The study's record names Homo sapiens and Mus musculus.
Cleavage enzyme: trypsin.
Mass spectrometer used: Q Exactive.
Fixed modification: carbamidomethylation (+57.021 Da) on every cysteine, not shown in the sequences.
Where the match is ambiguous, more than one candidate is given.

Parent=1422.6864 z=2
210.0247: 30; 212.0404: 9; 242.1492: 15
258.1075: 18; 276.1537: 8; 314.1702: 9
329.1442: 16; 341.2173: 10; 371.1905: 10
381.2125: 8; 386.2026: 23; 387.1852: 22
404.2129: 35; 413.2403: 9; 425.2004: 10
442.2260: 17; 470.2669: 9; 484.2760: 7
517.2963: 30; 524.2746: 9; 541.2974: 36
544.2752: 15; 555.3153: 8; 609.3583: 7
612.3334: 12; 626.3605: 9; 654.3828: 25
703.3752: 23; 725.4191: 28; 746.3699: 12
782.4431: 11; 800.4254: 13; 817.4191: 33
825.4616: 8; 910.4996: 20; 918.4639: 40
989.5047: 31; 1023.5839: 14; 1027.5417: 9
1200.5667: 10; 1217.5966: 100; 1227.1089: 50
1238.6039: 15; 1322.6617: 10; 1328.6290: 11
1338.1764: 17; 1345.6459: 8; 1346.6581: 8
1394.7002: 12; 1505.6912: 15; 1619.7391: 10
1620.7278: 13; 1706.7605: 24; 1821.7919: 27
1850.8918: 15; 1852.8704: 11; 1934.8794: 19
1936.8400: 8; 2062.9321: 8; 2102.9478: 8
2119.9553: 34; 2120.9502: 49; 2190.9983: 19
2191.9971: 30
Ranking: {"VLQEALAGQLDSNCQPMATNWIQEK": "secure"}
Calculated monoisotopic mass: 2843.3582 Da
Precursor mass error: +0.0 ppm
Bonds covered: 20 of 24
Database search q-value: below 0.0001
Protein match: Sperm-associated antigen 5 (SPAG5, Q96R06)
Protein's organism: Homo sapiens
Order not shown by the fragments: V1-Q3, P16-M17, E24-K25
Ion assignments: 276.1537 = y2 | 404.2129 = y3 | 517.2963 = y4 | 703.3752 = y5 | 817.4191 = y6 | 918.4639 = y7 | 989.5047 = y8 | 1217.5966 = y10 | 1345.6459 = y11 | 1505.6912 = y12 | 1619.7391 = y13 | 1706.7605 = y14 | 1821.7919 = y15 | 1934.8794 = y16 | 2062.9321 = y17 | 2119.9553 = y18 | 2190.9983 = y19 | 341.2173 = b3 | 470.2669 = b4 | 541.2974 = b5 | 654.3828 = b6 | 725.4191 = b7 | 782.4431 = b8 | 910.4996 = b9 | 1023.5839 = b10 | 386.2026 = y3-18 | 387.1852 = y3-17 | 1200.5667 = y10-17 | 1328.6290 = y11-17 | 2102.9478 = y18-17 | 524.2746 = b5-17 | 1322.6617 = b13-17 | 242.1492 = int LQ | 258.1075 = int QE | 314.1702 = int EAL | 329.1442 = int QEA | 371.1905 = int LQE | 442.2260 = int LQEA | 1346.6581 = y11 M+1 | 2120.9502 = y18 M+1 | 2191.9971 = y19 M+1